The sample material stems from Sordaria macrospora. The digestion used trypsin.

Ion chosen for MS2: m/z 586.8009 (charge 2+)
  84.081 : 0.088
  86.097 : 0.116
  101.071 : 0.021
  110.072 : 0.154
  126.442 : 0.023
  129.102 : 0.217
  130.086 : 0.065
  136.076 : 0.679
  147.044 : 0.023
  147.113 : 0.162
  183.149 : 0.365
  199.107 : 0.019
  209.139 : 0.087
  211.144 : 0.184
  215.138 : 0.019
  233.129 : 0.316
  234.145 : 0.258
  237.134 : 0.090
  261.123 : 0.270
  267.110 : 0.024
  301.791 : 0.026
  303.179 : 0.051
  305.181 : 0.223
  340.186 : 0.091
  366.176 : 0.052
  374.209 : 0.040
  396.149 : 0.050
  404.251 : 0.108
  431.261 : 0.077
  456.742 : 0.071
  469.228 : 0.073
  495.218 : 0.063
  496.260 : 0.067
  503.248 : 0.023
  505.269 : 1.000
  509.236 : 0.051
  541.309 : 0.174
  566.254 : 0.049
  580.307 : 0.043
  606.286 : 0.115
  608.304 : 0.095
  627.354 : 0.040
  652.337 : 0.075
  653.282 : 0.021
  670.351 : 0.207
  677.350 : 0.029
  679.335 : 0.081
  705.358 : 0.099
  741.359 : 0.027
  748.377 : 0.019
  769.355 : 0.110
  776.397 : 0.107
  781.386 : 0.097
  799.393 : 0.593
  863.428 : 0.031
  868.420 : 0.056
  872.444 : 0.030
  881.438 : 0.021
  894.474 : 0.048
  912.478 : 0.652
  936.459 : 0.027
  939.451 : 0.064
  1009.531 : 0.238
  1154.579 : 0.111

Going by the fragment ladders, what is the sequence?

From precursor m/z 586.8009 and charge 2+, the neutral mass comes to 1171.587 Da.

The y ions, taken from the C-terminus, build up from water plus a proton (19.018):
y1 147.113: +128.095 = K
y2 234.145: +87.032 = S
y3 305.181: +71.036 = A
y4 404.251: +99.070 = V
y5 541.309: +137.058 = H
y6 670.351: +129.042 = E
y7 799.393: +129.042 = E
y8 912.478: +113.085 = L/I
y9 1009.531: +97.053 = P
Last y -> MH+ (whole peptide): 163.06 = Y

From the N-terminus, the b series, with one proton (1.007) as its origin:
b2 261.123: +260.116 = perhaps L/I + M(+15.99), or P + Y (order unknown)
b3 374.209: +113.086 = L/I
b4 503.248: +129.039 = E
b6 769.355: +266.107 = perhaps E + H (order unknown)
b7 868.420: +99.065 = V
b8 939.451: +71.031 = A
Between the last b ion and the whole peptide (MH+ - H2O): 215.13 = perhaps K + S (order unknown)

The match is the peptide YPLEEHVASK. Its calculated mass is 1171.587 Da. The masses do not tell L from I, so that choice is not read from the ladders.

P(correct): 0.99
Interpreted peaks: 84.081 imm(K-NH3), 86.097 imm(L/I), 110.072 imm(H), 129.102 y1-H2O, 130.086 y1-NH3, 136.076 imm(Y), 147.113 y1, 183.149 int. PL-CO, 209.139 int. HV-CO, 211.144 int. PL, 233.129 a2, 234.145 y2, 237.134 int. HV, 261.123 b2, 267.110 int. EH, 305.181 y3, 340.186 int. PLE, 366.176 int. EHV, 374.209 b3, 396.149 int. EEH, 404.251 y4, 456.742 y8++, 469.228 int. PLEE, 495.218 int. EEHV, 496.260 y9-H2O++, 503.248 b4, 505.269 y9++, 509.236 int. LEEH, 541.309 y5, 606.286 int. PLEEH, 652.337 y6-H2O, 670.351 y6, 705.358 int. PLEEHV, 741.359 a6, 769.355 b6, 781.386 y7-H2O, 799.393 y7, 868.420 b7, 894.474 y8-H2O, 912.478 y8, 939.451 b8, 1009.531 y9